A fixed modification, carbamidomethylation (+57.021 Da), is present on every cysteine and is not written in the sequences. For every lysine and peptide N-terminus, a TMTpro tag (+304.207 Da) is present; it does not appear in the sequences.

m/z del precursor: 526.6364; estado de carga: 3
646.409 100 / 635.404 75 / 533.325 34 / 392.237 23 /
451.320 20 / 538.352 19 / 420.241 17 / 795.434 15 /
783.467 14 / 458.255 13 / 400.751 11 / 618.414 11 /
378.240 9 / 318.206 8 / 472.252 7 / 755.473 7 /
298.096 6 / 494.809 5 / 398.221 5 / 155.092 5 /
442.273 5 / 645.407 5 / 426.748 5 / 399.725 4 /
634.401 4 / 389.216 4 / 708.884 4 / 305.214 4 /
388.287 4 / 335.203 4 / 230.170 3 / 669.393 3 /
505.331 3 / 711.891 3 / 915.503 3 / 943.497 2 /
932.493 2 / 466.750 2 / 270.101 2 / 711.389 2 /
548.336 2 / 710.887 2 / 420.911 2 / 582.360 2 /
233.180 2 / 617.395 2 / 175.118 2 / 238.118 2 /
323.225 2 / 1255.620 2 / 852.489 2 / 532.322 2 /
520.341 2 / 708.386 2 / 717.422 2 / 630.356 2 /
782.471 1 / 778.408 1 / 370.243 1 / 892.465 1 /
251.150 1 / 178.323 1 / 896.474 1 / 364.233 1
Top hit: DLLHCPSK [0.99]
Modified residues: only the fixed ones
Calculated mass: 1576.8892 Da
Precursor error: -1.2 ppm
Explained intensity: 76%
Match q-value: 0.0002
Organism: Homo sapiens
Precursor neutral mass: 1576.887 Da
Matched peaks: 251.150 (LH internal) | 270.101 (HC-CO internal) | 298.096 (HC internal) | 305.214 (whole tag) | 318.206 (y3(2+)) | 364.233 (LLH internal) | 389.216 (y4-H2O(2+)) | 392.237 (b4(2+)) | 398.221 (y4(2+)) | 420.241 (b1) | 451.320 (y1) | 466.750 (y5(2+)) | 472.252 (b5(2+)) | 505.331 (a2) | 520.341 (y2-H2O) | 533.325 (b2) | 538.352 (y2) | 617.395 (y3-H2O) | 618.414 (a3) | 635.404 (y3) | 646.409 (b3) | 755.473 (a4) | 778.408 (y4-NH3) | 783.467 (b4) | 795.434 (y4) | 915.503 (a5) | 932.493 (y5) | 943.497 (b5)

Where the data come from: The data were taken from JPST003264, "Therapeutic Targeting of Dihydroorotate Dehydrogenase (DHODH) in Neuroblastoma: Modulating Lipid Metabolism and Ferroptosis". Sample: Homo sapiens. The sample: strain: SK-N-BE(2)C; material: cells; medium: DMEM with 10% fetal bovine serum; mixed conditions: Regorafenib vs DMSO vehicle, DHODH shRNA knockdown vs LacZ control; fraction: fraction 7. The digestion used trypsin. Fragmentation was carried out by HCD, with Orbitrap Fusion Lumos as the instrument.